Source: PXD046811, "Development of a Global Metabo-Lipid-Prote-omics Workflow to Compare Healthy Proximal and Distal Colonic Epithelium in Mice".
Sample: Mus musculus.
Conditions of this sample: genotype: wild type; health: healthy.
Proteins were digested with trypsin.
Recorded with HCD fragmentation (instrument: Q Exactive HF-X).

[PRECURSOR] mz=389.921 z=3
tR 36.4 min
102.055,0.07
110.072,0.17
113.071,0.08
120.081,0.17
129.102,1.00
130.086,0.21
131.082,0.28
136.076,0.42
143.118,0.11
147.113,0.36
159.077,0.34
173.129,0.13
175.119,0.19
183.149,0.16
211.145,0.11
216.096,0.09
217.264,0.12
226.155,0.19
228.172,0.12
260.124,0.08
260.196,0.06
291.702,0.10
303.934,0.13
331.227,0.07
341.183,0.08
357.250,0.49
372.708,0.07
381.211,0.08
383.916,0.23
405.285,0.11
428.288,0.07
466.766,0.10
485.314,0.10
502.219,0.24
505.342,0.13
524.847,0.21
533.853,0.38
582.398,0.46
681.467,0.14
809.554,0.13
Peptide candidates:
* TGTVKVPKPIK, probability 99%
Modifications: none | Cleavages seen: 9 of 10 | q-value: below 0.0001 | Protein match: Ketosamine-3-kinase (Fn3krp, Q8K274) | Organism: Mus musculus | Order not shown by the fragments: P7-K8
Ion assignments: 147.113 = y(1) | 260.196 = y(2) | 357.250 = y(3) | 582.398 = y(5) | 291.702 = y(5)^2 | 681.467 = y(6) | 809.554 = y(7) | 405.285 = y(7)^2 | 505.342 = y(9)^2 | 533.853 = y(10)^2 | 159.077 = b(2) | 260.124 = b(3) | 129.102 = y(1)-H2O | 130.086 = y(1)-NH3 | 524.847 = y(10)-H2O^2 | 341.183 = b(4)-H2O | 131.082 = a(2) | 383.916 = precursor-H2O^3 | 183.149 = int PI-CO | 211.145 = int PI | 226.155 = int PK | 228.172 = int VK | 428.288 = int TVKV